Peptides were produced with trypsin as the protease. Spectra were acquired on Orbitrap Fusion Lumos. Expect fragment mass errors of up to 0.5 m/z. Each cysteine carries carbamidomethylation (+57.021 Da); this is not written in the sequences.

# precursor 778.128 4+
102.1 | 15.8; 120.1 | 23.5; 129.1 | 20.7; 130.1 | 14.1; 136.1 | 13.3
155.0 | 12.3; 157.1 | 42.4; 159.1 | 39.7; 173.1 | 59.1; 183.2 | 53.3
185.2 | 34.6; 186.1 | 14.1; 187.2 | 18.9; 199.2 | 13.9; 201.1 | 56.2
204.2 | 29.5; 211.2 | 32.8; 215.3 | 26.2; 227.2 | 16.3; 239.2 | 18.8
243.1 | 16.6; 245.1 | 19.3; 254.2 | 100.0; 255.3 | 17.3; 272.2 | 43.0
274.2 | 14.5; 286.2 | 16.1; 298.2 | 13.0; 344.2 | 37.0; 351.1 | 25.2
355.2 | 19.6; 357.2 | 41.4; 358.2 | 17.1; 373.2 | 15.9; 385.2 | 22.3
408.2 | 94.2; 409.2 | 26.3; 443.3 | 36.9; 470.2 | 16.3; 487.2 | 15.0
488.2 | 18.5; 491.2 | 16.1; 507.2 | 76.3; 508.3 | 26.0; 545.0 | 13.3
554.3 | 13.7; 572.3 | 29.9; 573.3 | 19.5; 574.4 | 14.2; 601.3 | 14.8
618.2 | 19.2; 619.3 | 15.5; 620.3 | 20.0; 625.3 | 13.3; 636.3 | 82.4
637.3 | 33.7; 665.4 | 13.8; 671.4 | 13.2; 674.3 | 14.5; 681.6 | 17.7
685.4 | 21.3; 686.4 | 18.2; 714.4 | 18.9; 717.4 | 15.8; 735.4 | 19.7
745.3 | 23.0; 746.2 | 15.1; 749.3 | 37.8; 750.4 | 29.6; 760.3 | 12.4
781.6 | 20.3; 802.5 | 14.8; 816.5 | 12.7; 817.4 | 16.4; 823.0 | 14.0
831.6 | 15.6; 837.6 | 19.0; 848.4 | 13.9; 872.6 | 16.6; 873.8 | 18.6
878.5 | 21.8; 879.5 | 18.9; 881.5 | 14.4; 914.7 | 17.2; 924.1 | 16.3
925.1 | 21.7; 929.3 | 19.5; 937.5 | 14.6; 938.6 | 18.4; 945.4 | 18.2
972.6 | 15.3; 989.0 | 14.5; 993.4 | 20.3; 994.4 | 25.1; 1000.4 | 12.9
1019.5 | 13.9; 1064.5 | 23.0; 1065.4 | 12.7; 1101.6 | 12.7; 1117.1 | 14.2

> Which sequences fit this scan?
- LSAITDWSAENVHHAIQATADELEVGM(ox)GK (prob. 99%)

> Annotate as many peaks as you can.
y1-18 (129.1), imm W (159.1), a2 (173.1), b2 (201.1), y2 (204.2), y5(2+) or b3-18 (254.2), b3 (272.2), y3 (351.1), a4 (357.2), b4 (385.2), y4 (408.2), y4 M+1 (409.2), y5 (507.2), y5 M+1 (508.3), b6 (601.3), y6-18 (618.2), y6 (636.3), y6 M+1 (637.3), y7 (749.3), b14(2+) (781.6), y8 (878.5), b17(2+) (937.5), b9 (945.4), y9 (993.4), y10 (1064.5), y10 M+1 (1065.4)

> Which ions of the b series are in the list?
b2, b3, b4, b6, b9, b14 and b17.